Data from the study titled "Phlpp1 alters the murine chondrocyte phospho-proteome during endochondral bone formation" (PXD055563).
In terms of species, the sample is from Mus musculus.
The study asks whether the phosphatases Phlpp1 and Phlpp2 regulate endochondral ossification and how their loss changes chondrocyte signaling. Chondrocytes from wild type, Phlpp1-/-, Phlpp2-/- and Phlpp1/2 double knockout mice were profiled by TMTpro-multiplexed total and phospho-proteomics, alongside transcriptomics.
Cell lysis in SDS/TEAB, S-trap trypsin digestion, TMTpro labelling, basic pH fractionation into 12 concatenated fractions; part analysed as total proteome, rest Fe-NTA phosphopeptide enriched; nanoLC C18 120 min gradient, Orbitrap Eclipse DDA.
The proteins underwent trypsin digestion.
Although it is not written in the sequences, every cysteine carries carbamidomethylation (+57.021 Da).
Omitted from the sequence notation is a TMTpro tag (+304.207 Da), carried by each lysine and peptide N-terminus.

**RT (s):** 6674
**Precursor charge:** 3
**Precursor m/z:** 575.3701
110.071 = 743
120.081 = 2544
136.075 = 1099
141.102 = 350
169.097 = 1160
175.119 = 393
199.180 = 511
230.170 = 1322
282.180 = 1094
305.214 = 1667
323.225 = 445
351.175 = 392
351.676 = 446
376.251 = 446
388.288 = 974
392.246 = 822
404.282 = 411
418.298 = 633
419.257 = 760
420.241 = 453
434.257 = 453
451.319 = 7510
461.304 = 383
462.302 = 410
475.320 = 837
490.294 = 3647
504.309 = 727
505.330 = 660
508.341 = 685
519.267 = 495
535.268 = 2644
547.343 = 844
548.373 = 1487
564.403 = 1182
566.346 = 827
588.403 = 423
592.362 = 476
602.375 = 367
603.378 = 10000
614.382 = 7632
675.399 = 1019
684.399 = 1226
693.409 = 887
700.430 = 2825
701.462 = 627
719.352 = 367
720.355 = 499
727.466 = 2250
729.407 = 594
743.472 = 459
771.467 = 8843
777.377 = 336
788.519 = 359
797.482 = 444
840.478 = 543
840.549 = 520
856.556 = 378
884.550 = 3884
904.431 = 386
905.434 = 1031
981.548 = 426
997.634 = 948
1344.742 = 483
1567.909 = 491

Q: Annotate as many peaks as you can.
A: 451.319: y1 +K, 614.382: y2 +Y, 727.466: y3 +I, 840.549: y4 +L, 419.257: b1 +N, 490.294: b2 +A, 603.378: b3 +L, 700.430: b4 +P, 771.467: b5 +A, 884.550: b6 +L, 997.634: b7 +L, 462.302: a2, 743.472: a5, 856.556: a6, 141.102: PA-CO internal, 169.097: PA internal, 282.180: ALP internal, 136.075: Imm-Y, 305.214: tag ion

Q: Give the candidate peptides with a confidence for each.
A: NALPALLIYK - 99%

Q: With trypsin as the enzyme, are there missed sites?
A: No site was missed.